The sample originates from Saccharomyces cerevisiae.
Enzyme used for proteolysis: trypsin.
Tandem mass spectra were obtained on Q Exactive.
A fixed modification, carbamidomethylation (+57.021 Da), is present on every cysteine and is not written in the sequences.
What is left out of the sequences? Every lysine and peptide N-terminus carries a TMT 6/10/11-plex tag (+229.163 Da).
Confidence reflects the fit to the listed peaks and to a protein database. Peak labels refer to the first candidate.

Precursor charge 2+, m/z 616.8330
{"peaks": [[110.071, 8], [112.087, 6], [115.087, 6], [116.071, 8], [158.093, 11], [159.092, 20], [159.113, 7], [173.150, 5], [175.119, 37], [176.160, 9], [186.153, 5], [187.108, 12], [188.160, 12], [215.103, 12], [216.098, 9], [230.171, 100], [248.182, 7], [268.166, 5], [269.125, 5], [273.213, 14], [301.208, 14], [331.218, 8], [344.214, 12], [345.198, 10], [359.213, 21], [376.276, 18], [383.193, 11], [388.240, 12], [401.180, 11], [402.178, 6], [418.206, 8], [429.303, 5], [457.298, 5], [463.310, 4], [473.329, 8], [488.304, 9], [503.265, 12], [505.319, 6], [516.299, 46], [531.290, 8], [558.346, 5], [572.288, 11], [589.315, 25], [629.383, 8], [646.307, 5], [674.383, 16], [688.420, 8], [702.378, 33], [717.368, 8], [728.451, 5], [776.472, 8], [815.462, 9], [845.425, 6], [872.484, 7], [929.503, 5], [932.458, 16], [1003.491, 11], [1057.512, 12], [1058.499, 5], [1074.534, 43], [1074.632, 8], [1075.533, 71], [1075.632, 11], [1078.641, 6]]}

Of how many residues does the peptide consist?
9 residues long.

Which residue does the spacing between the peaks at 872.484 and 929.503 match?
Subtraction gives 57.019, which matches the residue mass of glycine (G) (57.021).

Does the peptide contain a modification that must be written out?
No.

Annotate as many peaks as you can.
{"y1": 175.119, "y4": 418.206, "y5": 531.290, "y6": 717.368, "y7": 845.425, "y8": 932.458, "b1": 301.208, "b2": 388.240, "b3": 516.299, "b4": 702.378, "b5": 815.462, "b6": 872.484, "b7": 929.503, "y1-NH3": 158.093, "y4-NH3": 401.180, "a1": 273.213, "a3": 488.304, "a4": 674.383, "SQW internal": 402.178, "imm R-NH3": 112.087, "imm W": 159.092, "whole tag": 230.171}

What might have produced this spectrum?
* ASQWIGGER | 0.99

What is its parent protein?
Glycogen phosphorylase (GPH1, P06738), residues 271 to 279.

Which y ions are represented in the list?
y1, y4, y5, y6, y7 and y8.

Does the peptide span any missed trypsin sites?
Zero missed sites.

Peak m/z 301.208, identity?
It is b1 at m/z 301.208: the first residue (A), charge 1+.